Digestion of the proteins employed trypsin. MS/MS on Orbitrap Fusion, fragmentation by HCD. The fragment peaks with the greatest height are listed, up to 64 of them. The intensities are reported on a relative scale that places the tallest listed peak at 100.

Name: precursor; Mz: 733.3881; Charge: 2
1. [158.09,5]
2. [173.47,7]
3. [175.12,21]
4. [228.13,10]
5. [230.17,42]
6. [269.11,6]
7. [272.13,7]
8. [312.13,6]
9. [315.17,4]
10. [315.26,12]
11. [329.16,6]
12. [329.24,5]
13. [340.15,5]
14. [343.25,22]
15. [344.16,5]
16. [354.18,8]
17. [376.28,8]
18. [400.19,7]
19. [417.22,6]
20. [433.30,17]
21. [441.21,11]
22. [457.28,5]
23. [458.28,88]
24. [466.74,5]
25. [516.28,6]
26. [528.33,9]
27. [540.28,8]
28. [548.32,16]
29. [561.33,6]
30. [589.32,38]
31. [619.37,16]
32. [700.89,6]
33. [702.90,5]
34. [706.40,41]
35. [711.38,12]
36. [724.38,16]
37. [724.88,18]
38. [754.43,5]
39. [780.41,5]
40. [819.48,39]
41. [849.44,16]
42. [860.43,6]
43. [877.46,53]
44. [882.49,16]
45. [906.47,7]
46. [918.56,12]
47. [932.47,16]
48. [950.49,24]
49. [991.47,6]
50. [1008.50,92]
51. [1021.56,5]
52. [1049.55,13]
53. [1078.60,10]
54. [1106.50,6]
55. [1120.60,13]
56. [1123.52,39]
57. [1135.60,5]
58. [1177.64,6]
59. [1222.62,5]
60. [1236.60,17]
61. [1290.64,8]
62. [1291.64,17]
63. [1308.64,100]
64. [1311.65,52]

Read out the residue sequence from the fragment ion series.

Precursor: m/z 733.3881; charge: 2+; neutral mass: 1464.762 Da.

Reading the y ions from the C-terminus, with water plus a proton (19.018) as the start:
y1 175.12: +156.10 = R
y(n) 417.22: +242.10 = a gap consistent with N + Q
y(n) 516.28: +99.06 = V
y(n) 780.41: +264.13 = a gap consistent with T + Y
y(n) 877.46: +97.05 = P
y(n) 1008.50: +131.04 = M
y(n) 1123.52: +115.02 = D
Interval from the last y ion to the full peptide (MH+): 342.25 = L/I with the terminal +229.16

b series | from N-terminus | start H+ (1.007):
b1 343.25: +342.24 = L/I with the terminal +229.16
b2 458.28: +115.03 = D
b3 589.32: +131.04 = M
b5 849.44: +260.12 = a gap consistent with L/I + M(+15.99), or P + Y
b6 950.49: +101.05 = T
b7 1049.55: +99.06 = V
b8 1120.60: +71.05 = A
End of the b ladder to MH+ - H2O: 327.16 = residues not identified by this step

Across the two ladders, b 849.44 to the complement of y 780.41: 163.07 = Y
Across the two ladders, b 1120.60 to the complement of y 175.12: 171.06 = a gap consistent with G + N

From these steps alone: [TMT6plex]-LDMPYTVA<gap 171.06>R. I and L are not distinguished.

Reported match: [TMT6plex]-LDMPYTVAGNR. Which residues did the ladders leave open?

GN weighs 171.064, for the gap of 171.06.
Calculated mass 1464.760 Da; observed 1464.762 Da.

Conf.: 99%
Annotated peaks: {"y1-NH3": 158.09, "y1": 175.12, "VAG internal": 228.13, "tag ion": 230.17, "y2-NH3": 272.13, "a1": 315.26, "y3-NH3": 329.16, "b1": 343.25, "y4-NH3": 400.19, "y4": 417.22, "b2": 458.28, "y5": 516.28, "a3": 561.33, "b3": 589.32, "precursor-H2O^2": 724.38, "precursor-NH3^2": 724.88, "y7": 780.41, "b5": 849.44, "y8-NH3": 860.43, "y8": 877.46, "b6-H2O": 932.47, "b6": 950.49, "y9-NH3": 991.47, "y9": 1008.50, "a7": 1021.56, "b7": 1049.55, "y10-NH3": 1106.50, "b8": 1120.60, "y10": 1123.52}